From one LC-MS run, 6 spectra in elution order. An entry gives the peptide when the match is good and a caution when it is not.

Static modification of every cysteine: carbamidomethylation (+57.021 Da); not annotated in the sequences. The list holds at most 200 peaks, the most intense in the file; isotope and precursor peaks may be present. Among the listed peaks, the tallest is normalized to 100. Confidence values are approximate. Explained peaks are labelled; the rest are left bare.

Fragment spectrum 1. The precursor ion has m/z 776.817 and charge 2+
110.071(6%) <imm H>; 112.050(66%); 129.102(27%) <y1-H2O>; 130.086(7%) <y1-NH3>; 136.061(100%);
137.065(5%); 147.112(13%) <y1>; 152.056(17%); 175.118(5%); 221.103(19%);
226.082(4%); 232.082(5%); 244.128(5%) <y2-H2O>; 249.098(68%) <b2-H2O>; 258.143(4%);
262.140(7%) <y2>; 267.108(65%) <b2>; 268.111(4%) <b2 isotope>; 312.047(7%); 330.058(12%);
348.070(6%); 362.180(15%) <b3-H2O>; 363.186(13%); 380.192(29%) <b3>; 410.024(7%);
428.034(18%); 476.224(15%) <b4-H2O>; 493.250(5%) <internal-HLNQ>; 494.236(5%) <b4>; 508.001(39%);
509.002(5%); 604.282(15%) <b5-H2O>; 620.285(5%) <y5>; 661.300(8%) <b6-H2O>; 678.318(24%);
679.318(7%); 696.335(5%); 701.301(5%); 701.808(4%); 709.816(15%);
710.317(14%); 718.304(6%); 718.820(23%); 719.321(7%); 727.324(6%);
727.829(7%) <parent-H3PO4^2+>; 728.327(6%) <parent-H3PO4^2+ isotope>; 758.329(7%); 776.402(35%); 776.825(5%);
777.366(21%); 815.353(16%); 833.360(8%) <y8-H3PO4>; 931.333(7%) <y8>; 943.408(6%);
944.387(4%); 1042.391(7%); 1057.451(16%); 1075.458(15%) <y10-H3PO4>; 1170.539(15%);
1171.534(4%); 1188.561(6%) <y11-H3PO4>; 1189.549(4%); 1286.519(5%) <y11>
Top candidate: EHLNQGSS(ph)QETDK, uncertain, 50% / EHLNQGS(ph)SQETDK, uncertain, 45%
Too few site-determining ions to place the modification firmly.

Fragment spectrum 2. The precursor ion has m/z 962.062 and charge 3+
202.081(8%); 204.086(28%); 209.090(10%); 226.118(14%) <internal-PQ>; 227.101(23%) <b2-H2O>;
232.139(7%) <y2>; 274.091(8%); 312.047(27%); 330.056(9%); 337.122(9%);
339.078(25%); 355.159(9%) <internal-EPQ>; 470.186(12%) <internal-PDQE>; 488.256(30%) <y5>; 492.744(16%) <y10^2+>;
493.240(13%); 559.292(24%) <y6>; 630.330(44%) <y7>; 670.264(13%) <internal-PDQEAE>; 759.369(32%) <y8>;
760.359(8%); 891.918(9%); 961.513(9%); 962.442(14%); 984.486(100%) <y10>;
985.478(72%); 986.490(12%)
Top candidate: (ac)-TTESGSDSES(ph)KPDQEAEPQEAAGAQGR, outside chance, 10% / (ac)-T(ph)TESGSDSESKPDQEAEPQEAAGAQGR, outside chance, 10% / (ac)-TTESGSDS(ph)ESKPDQEAEPQEAAGAQGR, outside chance, 10% / (ac)-TTESGS(ph)DSESKPDQEAEPQEAAGAQGR, outside chance, 10% / something else, uncertain, 60%
Too few site-determining ions to place the modification firmly.

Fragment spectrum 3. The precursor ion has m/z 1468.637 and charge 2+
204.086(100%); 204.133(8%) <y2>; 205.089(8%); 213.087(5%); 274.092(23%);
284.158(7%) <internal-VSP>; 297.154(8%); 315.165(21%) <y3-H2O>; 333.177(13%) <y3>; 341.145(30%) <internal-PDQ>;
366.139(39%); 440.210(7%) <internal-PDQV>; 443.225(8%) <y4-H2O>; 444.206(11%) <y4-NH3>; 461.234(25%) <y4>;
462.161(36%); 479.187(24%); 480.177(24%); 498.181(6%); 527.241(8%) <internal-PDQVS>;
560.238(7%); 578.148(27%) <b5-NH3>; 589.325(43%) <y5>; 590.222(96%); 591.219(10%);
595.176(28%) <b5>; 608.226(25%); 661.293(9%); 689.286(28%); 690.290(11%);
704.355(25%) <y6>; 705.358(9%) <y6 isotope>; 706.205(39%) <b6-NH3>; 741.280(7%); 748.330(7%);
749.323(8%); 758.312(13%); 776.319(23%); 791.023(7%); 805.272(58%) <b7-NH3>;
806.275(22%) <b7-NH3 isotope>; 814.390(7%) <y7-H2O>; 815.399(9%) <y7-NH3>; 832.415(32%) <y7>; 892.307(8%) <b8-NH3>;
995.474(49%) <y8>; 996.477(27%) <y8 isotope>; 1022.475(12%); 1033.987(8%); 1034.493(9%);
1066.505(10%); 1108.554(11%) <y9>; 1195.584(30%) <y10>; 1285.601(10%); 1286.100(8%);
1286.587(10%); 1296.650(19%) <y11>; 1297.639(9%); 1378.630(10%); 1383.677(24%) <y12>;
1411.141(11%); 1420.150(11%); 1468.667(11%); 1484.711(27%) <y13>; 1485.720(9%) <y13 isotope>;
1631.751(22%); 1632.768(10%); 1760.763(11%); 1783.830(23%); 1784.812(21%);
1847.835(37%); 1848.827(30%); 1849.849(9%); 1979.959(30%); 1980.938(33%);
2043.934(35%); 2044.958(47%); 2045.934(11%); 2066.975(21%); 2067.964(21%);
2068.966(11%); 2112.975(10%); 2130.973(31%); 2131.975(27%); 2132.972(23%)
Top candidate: QSS(ph)PDQVSPVSEMTSTSLYQDKQEGK, favoured, 65% / QS(ph)SPDQVSPVSEMTSTSLYQDKQEGK, outside chance, 25%
Too few site-determining ions to place the modification firmly.

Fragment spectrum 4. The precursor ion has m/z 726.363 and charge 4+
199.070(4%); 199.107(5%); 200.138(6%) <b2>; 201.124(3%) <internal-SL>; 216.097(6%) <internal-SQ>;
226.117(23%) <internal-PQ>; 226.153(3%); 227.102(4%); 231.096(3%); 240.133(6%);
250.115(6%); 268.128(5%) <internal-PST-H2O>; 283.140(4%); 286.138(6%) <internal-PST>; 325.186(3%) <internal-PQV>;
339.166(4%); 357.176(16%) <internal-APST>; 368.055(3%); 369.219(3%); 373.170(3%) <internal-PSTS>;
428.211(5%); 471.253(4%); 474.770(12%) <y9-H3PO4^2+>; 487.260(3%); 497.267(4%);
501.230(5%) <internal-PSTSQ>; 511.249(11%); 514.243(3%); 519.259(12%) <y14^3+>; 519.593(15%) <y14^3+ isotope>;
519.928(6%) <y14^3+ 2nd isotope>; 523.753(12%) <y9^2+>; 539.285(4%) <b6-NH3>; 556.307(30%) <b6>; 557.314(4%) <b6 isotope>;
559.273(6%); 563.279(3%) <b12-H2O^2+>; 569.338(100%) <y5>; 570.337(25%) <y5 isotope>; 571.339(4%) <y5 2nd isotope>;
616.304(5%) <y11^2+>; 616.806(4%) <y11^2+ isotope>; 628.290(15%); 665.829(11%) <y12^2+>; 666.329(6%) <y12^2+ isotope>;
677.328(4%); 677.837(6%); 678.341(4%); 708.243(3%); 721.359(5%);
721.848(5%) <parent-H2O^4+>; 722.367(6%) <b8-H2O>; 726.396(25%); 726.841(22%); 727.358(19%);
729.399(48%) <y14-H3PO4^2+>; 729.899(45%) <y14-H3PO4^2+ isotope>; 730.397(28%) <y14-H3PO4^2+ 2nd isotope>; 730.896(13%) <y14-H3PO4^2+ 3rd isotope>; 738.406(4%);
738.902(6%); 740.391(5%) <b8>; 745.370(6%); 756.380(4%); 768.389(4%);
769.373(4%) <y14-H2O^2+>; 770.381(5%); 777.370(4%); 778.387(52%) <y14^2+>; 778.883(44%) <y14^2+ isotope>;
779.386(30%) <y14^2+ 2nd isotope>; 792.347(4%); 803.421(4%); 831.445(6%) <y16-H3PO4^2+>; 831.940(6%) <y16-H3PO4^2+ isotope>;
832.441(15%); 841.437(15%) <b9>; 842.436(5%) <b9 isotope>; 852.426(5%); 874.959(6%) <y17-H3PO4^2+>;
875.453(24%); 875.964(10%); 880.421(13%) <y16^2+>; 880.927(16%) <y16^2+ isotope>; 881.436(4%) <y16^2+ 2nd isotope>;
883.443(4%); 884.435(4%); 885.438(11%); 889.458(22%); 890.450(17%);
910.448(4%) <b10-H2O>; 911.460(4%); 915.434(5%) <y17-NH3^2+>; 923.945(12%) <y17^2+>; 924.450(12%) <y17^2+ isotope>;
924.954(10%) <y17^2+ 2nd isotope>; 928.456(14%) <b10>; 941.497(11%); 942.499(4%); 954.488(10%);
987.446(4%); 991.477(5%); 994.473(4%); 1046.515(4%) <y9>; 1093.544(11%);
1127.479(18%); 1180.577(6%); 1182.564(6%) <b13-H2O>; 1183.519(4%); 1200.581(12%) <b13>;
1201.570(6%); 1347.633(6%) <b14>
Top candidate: KAPSTAPSTSQSGFPQVANGPRS(ph)PPSLR, probable, 90%
Molecular formula: C121H197N38O43P
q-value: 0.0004
Order not fixed by the main ion series: K1-A2, P3-A6, P7-S8, P15-Q16, A18-N19, G20-S23, P24-R28

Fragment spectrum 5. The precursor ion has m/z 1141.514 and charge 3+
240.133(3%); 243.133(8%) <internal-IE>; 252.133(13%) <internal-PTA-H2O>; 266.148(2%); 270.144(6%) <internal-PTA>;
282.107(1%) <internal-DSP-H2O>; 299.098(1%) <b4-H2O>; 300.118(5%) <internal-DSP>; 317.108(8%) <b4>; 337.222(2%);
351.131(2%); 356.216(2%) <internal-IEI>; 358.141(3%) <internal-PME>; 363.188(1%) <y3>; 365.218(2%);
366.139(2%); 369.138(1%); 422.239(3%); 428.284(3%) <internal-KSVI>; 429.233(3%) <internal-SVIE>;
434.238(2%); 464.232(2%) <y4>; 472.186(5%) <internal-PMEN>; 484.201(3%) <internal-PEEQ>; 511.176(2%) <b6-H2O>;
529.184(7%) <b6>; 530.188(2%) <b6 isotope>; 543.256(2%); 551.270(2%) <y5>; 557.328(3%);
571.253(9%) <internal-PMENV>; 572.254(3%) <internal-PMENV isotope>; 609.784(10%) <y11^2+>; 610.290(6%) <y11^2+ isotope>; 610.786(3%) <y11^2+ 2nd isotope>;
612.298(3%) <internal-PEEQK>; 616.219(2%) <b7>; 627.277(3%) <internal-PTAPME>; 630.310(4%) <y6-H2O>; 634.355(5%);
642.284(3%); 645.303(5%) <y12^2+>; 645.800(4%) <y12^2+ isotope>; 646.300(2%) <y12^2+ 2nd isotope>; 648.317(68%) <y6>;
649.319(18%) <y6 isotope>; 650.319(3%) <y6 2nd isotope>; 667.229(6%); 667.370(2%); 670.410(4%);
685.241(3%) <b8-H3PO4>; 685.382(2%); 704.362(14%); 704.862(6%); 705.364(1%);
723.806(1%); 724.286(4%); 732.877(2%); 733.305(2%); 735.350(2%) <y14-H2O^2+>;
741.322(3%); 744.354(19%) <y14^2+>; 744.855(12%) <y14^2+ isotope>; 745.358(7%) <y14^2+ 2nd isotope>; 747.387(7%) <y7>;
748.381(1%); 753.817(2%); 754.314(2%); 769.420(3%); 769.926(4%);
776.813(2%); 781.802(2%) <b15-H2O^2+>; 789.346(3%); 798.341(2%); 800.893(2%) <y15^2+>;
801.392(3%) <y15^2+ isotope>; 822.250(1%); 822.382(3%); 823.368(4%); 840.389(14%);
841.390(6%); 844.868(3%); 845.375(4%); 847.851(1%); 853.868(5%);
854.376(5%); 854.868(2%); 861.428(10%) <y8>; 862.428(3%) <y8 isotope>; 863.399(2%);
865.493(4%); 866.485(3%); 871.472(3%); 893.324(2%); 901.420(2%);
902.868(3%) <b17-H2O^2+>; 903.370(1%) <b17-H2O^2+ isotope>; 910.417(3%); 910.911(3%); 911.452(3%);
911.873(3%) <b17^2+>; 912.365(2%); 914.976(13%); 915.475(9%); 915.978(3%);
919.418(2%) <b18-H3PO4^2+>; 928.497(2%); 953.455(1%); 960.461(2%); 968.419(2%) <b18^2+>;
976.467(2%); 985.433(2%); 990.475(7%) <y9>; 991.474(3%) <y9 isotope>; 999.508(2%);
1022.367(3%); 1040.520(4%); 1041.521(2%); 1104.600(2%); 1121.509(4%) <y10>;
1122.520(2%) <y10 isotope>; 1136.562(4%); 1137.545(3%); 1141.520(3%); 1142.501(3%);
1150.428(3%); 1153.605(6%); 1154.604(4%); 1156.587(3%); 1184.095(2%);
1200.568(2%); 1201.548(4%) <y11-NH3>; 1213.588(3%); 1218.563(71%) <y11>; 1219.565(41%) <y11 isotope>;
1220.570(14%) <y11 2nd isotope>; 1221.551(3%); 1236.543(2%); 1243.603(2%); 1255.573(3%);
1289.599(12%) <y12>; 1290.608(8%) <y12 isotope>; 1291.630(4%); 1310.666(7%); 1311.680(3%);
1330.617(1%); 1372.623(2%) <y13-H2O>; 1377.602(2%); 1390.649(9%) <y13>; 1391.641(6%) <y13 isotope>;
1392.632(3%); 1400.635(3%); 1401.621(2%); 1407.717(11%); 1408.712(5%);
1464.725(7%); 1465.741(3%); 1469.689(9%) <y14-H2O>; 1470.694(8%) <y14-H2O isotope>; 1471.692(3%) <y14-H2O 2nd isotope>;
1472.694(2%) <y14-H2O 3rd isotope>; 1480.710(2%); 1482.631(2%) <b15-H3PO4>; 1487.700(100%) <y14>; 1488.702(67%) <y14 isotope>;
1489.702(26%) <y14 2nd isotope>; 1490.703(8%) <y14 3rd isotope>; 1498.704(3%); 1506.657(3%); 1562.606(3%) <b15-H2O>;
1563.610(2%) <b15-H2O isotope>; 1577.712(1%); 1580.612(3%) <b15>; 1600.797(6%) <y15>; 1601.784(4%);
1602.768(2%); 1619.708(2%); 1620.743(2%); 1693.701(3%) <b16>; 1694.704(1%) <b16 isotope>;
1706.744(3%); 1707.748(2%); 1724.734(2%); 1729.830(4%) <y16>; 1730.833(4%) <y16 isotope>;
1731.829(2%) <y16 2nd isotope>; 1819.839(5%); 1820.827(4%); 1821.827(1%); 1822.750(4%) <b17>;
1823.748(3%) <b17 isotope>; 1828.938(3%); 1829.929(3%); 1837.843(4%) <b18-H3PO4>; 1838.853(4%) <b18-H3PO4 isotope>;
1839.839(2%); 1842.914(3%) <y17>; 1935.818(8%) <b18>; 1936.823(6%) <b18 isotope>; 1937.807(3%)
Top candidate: GGDSPDSS(ph)PEEQKSVIEIPTAPMENVPSTESK, probable, 85% / GGDSPDSSPEEQKS(ph)VIEIPTAPMENVPSTESK, outside chance, 10%
Too few site-determining ions to place the modification firmly.
Molecular formula: C139H225N36O60PS
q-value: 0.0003
Order not fixed by the main ion series: G1-S4, P5-D6, S8-V15, E30-K32

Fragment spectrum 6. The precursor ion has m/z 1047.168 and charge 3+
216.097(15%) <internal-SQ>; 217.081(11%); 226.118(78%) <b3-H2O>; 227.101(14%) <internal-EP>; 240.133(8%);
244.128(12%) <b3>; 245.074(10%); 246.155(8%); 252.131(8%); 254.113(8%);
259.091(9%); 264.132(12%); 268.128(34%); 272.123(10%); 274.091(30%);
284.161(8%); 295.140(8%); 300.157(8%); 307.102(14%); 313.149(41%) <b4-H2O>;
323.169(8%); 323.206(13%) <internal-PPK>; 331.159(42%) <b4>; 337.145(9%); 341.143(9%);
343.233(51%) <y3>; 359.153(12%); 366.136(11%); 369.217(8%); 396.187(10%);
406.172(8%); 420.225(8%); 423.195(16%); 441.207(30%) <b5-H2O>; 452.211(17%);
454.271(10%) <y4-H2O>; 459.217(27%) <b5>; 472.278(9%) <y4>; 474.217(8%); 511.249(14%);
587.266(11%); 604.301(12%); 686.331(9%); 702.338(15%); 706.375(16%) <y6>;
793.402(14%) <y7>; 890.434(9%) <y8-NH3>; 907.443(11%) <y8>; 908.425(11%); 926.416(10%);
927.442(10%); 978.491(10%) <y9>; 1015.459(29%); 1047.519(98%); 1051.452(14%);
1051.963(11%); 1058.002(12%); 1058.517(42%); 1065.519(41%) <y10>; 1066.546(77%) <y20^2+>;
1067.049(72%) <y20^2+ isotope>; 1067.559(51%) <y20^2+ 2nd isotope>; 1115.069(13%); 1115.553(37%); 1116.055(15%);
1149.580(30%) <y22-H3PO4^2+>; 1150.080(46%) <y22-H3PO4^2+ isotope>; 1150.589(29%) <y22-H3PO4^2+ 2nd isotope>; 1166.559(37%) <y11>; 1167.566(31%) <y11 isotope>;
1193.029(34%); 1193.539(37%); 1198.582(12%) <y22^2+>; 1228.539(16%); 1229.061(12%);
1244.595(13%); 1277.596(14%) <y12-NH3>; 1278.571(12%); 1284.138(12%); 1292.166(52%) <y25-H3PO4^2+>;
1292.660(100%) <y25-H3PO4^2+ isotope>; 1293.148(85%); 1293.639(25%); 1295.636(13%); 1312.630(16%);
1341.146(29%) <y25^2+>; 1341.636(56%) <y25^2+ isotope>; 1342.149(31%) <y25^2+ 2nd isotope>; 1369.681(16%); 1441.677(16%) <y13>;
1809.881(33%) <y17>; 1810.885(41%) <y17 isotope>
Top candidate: GSVSQPSTPS(ph)PPKPTGIFQTSANSSFEPVK, probable, 95%
Molecular formula: C135H212N35O49P
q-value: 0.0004
Order not fixed by the main ion series: G1-V3, P6-T8, P9-S10, P11-K13, P14-I17, F18-Q19, S25-F26, P28-K30

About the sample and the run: Species listed for the study: Macaca mulatta and Rattus norvegicus. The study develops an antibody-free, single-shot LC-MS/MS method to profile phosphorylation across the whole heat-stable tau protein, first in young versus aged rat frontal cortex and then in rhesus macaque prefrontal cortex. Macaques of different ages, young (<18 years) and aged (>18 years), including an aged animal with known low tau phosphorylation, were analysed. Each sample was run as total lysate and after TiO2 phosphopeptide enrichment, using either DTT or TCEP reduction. The sample: material: dorsolateral prefrontal cortex; time: 19.5 years of age; age group: aged, low tau phosphorylation; extract: heat-stable fraction, TiO2 phosphopeptide enrichment. Proteolysis: trypsin. Spectrometer: Q Exactive.